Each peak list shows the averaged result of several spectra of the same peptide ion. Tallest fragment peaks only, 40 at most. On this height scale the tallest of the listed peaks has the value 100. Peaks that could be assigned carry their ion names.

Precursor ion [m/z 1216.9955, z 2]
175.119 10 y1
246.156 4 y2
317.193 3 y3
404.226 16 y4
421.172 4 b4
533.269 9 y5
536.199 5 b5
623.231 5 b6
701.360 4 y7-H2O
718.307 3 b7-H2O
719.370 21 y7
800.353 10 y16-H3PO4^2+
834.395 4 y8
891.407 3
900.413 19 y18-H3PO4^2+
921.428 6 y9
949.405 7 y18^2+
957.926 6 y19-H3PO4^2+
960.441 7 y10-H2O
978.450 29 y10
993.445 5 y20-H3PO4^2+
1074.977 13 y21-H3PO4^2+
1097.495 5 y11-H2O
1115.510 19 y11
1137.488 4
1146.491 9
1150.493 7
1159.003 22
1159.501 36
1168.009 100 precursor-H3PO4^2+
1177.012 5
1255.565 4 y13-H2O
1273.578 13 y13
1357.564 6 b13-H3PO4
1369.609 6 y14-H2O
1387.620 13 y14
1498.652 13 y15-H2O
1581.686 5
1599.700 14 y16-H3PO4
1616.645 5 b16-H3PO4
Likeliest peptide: ADYADSLT[Phospho]ENGTHGSDSVESAAR
Chance of being right: 0.70
Lower-ranked matches: ADYADSLTENGT[Phospho]HGSDSVESAAR [0.25]
Same sequence; the site is what is uncertain.
Species: Escherichia coli

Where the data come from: Biological source: Escherichia coli. MS2 fragmentation method: HCD.